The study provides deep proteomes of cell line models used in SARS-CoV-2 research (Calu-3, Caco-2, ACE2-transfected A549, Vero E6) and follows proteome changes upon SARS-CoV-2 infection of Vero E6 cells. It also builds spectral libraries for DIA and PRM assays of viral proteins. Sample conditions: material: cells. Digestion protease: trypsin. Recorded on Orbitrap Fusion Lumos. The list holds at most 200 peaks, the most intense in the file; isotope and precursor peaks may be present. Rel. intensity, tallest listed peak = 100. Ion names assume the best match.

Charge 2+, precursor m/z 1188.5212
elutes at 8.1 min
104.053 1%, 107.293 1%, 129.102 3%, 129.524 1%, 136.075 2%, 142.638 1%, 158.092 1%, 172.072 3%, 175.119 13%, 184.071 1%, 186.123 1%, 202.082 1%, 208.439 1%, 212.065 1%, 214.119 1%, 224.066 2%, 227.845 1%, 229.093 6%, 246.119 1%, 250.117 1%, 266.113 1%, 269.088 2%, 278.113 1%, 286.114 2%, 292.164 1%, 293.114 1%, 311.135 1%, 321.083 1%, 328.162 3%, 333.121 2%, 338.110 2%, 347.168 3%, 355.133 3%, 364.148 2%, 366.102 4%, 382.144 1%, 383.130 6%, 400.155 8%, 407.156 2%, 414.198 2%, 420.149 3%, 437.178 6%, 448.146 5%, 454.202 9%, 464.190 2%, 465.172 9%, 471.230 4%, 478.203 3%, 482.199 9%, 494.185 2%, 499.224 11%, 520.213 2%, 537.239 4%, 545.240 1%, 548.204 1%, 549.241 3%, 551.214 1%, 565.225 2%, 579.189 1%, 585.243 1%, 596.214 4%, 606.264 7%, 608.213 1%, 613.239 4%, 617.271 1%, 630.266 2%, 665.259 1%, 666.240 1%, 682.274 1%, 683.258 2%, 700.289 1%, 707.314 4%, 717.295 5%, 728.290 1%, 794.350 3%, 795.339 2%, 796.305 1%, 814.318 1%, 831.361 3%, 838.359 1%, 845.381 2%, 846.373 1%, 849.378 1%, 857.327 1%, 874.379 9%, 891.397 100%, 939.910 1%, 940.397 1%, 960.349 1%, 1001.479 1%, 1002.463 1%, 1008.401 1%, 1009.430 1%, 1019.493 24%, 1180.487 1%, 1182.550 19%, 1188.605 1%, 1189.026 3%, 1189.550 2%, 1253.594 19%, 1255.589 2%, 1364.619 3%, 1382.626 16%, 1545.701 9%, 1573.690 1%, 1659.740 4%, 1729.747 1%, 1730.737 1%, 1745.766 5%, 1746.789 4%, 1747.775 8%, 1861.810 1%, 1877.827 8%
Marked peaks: 175.119 is y1, 347.168 is y3, 478.203 is y4, 549.241 is y5, 606.264 is y6, 707.314 is y7, 794.350 is y8, 891.397 is y9, 1019.493 is y10, 1182.550 is y11, 1253.594 is y12, 1382.626 is y13, 1545.701 is y14, 1659.740 is y15, 1877.827 is y17, 172.072 is b2, 286.114 is b3, 400.155 is b4, 499.224 is b5, 630.266 is b6, 717.295 is b7, 158.092 is y1-NH3, 874.379 is y9-NH3, 1001.479 is y10-H2O, 1002.463 is y10-NH3, 1364.619 is y13-H2O, 1729.747 is y16-NH3, 269.088 is b3-NH3, 382.144 is b4-H2O, 383.130 is b4-NH3, 482.199 is b5-NH3, 613.239 is b6-NH3, 814.318 is b8-NH3, 471.230 is a5, 184.071 is int(SN-H2O), 186.123 is int(NV-CO), 202.082 is int(SN), 214.119 is int(NV), 229.093 is int(NN), 250.117 is int(NY-CO), 278.113 is int(NY), 292.164 is int(YK), 293.114 is int(YE), 328.162 is int(NNV), 333.121 is int(MSN), 364.148 is int(YEA), 407.156 is int(NYE), 414.198 is int(PSTGA), 494.185 is int(SNYE), 545.240 is int(PSTGAM), 104.053 is imm. M, 136.075 is imm. Y, 1730.737 is y16-NH3 13C
Likeliest peptide: GNNNVMSNYEAYKPSTGAMGDR
Chance of being right: 99%
Modified residues: none | Molecular formula: C97H150N30O36S2 | Theoretical neutral mass: 2375.0270 Da | Error: +0.3 ppm | Intensity explained: 73% | Bonds covered: 19 of 21 | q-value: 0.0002 | Residues the ladder does not order: G1-N2, G20-D21